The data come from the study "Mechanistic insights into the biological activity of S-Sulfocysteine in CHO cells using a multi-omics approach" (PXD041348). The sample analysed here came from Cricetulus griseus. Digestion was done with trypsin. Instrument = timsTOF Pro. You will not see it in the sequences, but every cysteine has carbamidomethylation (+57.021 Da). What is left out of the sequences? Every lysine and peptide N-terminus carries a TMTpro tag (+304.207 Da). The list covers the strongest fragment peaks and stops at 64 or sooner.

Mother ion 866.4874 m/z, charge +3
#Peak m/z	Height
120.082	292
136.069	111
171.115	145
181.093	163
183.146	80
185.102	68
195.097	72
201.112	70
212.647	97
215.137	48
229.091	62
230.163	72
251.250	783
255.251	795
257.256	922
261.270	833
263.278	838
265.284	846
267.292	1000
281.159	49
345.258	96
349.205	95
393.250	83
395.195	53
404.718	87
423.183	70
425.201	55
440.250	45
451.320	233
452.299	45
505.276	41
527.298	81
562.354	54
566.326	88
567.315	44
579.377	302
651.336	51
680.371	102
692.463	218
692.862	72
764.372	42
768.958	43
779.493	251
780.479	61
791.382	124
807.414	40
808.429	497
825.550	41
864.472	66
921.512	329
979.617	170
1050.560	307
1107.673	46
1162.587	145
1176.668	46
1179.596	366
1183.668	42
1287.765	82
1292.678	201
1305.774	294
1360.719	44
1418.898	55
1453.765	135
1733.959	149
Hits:
#1 FNNQIEELPTQISSLQK: 99%
PTMs: only the fixed ones
Error: +1.8 ppm
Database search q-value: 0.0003
From protein: Ras suppressor protein 1 (Rsu1, G3HN65)
Position in protein: 71-87
Organism: Cricetulus griseus
Peptide ends: one end was not made by the enzyme
Fragment annotation: 451.320 (y1); 579.377 (y2); 692.463 (y3); 779.493 (y4); 979.617 (y6); 1107.673 (y7); 1305.774 (y9); 566.326 (b2); 680.371 (b3); 808.429 (b4); 921.512 (b5); 1050.560 (b6); 1179.596 (b7); 1292.678 (b8); 562.354 (y2-NH3); 1287.765 (y9-H2O); 1162.587 (b7-NH3); 440.250 (internal LPTQ); 120.082 (Imm-F)